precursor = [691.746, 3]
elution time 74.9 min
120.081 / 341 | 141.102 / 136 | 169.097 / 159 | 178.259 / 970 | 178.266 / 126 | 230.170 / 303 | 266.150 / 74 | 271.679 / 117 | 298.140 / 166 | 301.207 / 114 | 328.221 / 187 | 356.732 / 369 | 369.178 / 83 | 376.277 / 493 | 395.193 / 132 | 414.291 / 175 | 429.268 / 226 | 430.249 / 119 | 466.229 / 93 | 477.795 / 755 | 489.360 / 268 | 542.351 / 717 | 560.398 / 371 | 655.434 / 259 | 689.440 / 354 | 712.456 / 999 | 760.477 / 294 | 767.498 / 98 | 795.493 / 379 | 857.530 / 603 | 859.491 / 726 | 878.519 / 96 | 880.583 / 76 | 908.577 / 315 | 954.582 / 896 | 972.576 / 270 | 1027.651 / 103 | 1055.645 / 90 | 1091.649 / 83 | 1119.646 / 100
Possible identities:
* [TMT6plex]-ALQLGM[Oxidation]LFPPAEALK[TMT6plex], very strong
PTMs: a TMT 6/10/11-plex tag on the N-terminus, oxidation on M6 and a TMT 6/10/11-plex tag on K15; Chemical formula: C91[13C]8H163N19[15N]2O24S; Share of listed intensity explained: 82%; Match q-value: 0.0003; Residues whose order the peaks leave open: none
Identified fragments: b(5) at 712.456, y(7) at 954.582, y(7)++ at 477.795, b(6) at 859.491, b(3) at 542.351, y(6) at 857.530, y(1) at 376.277, b(6)-CH4SO at 795.493, y(3) at 560.398, y(4) at 689.440, immonium F at 120.081, b(7)-CH4SO at 908.577, whole tag at 230.170, y(5) at 760.477, b(7) at 972.576, y(2) at 489.360, b(4) at 655.434, y(6)++ at 429.268, b(2) at 414.291, int(PAE) at 298.140, int(PA) at 169.097, int(PA-CO) at 141.102, int(PPAE) at 395.193, b(1) at 301.207, b(8) at 1119.646, int(PPAEA) at 466.229, b(8)-CH4SO at 1055.645, int(PAEA) at 369.178, a(8) at 1091.649, int(PPA) at 266.150

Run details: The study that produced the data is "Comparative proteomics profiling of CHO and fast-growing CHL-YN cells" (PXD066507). The sample material stems from Cricetulus griseus. The peptides result from digestion with trypsin. The fragmentation method was HCD, and the measurements were made on Orbitrap Fusion Lumos.